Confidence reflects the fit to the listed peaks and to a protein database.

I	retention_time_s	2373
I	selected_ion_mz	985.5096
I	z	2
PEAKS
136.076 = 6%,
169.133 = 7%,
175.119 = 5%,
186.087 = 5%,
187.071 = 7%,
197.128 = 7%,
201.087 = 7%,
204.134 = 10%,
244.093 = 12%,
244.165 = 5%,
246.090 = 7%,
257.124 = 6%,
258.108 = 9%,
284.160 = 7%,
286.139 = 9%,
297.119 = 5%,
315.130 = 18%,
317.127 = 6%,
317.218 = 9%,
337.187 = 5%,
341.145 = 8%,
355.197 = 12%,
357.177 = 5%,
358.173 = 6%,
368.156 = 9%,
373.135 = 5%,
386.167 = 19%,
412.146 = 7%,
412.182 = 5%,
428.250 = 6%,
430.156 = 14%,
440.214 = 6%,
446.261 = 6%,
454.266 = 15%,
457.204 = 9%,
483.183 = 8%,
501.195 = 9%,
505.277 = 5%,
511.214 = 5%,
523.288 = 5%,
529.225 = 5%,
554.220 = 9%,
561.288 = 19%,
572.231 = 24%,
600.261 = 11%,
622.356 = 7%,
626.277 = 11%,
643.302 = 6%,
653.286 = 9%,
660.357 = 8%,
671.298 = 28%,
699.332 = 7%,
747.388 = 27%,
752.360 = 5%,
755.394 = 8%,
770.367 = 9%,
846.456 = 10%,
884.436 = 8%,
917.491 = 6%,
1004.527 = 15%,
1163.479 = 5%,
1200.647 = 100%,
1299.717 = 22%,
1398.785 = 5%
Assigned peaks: none made
Sequences that fit: unassigned
Measured neutral mass: 1969.005 Da

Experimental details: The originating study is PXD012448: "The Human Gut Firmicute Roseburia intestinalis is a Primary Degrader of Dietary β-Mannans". Species of origin: Roseburia intestinalis L1-82. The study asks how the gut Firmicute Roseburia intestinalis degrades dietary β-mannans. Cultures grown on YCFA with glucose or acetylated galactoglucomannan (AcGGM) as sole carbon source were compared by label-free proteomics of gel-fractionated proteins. Mid-exponential cultures; bead-beating lysis, TCA precipitation, SDS-PAGE cut into five slices, in-gel tryptic digestion, C18 ZipTip desalting; nanoLC-MS/MS on Q Exactive; MaxQuant label-free quantification. Sample conditions: strain: L1-82; genome: PRJNA30005; medium: YCFA with 0.5% glucose; time: mid-exponential phase. Cleaved with trypsin. The instrument was Q Exactive, and the fragmentation method was HCD.